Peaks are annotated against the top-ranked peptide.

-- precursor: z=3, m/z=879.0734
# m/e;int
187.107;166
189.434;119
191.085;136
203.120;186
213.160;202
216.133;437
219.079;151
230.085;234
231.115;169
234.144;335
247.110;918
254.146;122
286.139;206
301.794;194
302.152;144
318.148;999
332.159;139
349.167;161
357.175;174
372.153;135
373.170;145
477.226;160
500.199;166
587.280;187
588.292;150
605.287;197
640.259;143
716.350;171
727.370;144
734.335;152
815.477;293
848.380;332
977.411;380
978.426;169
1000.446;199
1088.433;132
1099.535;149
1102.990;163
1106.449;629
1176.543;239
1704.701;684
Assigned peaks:
234.144 → y_2 +SK
349.167 → y_3 +D
477.226 → y_4 +Q
605.287 → y_5 +Q
734.335 → y_6 +E
848.380 → y_7 +N
977.411 → y_8 +E
1106.449 → y_9 +E
1704.701 → y_15
1102.990 → y_20++
247.110 → b_2 +VM(ox)
318.148 → b_3 +A
716.350 → b_7
216.133 → y_2-H2O
587.280 → y_5-H2O
1088.433 → y_9-H2O
191.085 → int(M(ox)A-CO)
219.079 → int(M(ox)A)
286.139 → int(LGD)
357.175 → int(ALGD)
372.153 → int(NEQ)
373.170 → int(GDLS)
500.199 → int(PSEDA)
Putative peptide: VM(ox)ALGDLSKPSEDAVEENEQQDSK (0.99)
Modifications: oxidation on M2; Calculated monoisotopic mass: 2634.1967 Da; Precursor mass error: +0.6 ppm; Share of listed intensity explained: 69%; Backbone bonds with an ion: 13 of 23; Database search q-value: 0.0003; From protein: Sodium/potassium/calcium exchanger 1 (Slc24a1, Q91WD8); Location: 589-612; Precursor neutral mass: 2634.198 Da

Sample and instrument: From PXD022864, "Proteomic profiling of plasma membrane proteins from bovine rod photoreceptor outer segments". The study's record names Bos taurus and Mus musculus. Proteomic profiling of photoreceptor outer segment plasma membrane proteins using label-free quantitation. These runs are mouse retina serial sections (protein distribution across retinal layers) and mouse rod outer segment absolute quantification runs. Cleaved with trypsin. Spectra were recorded on Q Exactive HF using HCD fragmentation.